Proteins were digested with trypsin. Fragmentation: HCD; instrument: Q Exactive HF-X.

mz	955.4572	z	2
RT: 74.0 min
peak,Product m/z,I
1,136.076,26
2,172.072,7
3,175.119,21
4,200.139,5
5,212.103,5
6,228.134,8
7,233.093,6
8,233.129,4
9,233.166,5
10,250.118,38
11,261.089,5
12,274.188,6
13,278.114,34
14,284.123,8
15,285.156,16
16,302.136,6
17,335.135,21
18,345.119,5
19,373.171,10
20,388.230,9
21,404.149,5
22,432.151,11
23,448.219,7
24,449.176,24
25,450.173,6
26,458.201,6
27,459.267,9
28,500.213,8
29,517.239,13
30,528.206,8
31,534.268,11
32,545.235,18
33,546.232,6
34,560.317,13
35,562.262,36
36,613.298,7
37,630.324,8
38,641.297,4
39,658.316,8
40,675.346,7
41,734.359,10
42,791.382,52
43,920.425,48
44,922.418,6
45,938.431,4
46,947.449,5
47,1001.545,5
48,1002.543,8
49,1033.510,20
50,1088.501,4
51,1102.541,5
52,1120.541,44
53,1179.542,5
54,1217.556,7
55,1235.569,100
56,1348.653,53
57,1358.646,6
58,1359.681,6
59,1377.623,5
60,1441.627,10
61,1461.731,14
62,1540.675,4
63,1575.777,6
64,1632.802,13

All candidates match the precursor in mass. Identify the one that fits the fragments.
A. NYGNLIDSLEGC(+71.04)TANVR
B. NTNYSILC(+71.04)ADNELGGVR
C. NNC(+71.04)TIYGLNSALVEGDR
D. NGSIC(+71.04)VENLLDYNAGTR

The peptide is NYGNLIDSLEGC(+71.04)TANVR (A). Ion matches (b and y): 20 for A, 3 for B, 1 for C and 3 for D.

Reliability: probable, 90%
Matched peaks:
175.119 → y1
274.188 → y2
388.230 → y3
459.267 → y4
560.317 → y5
734.359 → y6
791.382 → y7
920.425 → y8
1033.510 → y9
1120.541 → y10
1235.569 → y11
1348.653 → y12
1461.731 → y13
1575.777 → y14
1632.802 → y15
278.114 → b2
335.135 → b3
449.176 → b4
562.262 → b5
675.346 → b6
1102.541 → y10-H2O
1217.556 → y11-H2O
261.089 → b2-NH3
432.151 → b4-NH3
545.235 → b5-NH3
658.316 → b6-NH3
250.118 → a2
534.268 → a5
172.072 → internal GN
200.139 → internal NL-CO
228.134 → internal NL
285.156 → internal GNL
448.219 → internal YGNL
136.076 → Y immonium